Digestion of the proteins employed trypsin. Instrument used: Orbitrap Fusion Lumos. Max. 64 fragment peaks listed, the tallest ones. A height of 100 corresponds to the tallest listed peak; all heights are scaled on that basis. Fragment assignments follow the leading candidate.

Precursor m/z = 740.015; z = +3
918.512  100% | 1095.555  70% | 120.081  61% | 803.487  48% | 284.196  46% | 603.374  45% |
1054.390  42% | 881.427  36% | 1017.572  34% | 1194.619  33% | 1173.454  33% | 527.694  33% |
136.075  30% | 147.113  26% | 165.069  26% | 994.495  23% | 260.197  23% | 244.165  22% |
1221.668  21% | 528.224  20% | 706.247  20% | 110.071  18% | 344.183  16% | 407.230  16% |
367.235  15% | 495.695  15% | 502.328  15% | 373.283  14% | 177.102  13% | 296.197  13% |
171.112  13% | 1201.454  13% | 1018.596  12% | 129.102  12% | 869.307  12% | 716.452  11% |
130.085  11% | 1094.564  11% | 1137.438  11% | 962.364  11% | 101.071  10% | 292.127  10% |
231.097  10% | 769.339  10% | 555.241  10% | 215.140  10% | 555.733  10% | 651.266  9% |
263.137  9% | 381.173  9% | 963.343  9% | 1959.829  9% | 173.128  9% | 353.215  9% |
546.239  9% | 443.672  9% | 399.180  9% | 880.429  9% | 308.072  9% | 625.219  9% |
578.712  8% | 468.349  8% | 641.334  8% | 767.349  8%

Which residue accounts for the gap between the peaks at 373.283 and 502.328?
A residue mass of 129.043, that of glutamate (E), matches the observed gap of 129.045.

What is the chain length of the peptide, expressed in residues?
Residues: 18.

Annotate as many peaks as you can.
147.113 → y1
260.197 → y2
373.283 → y3
502.328 → y4
603.374 → y5
716.452 → y6
803.487 → y7
918.512 → y8
1017.572 → y9
1221.668 → y11
308.072 → b2
706.247 → b5
869.307 → b6
1054.390 → b8
527.694 → b8(2+)
1201.454 → b9
129.102 → y1-18
130.085 → y1-17
1173.454 → a9
215.140 → internal IT
231.097 → internal TE
292.127 → internal YQ
344.183 → internal ITE
399.180 → internal NFH
101.071 → immonium Q
110.071 → immonium H
120.081 → immonium F
136.075 → immonium Y

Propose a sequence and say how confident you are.
M[+15.9949]C[+57.0215]NFHYQGFVDSITELLK
Match confidence: 0.99
Close rivals: -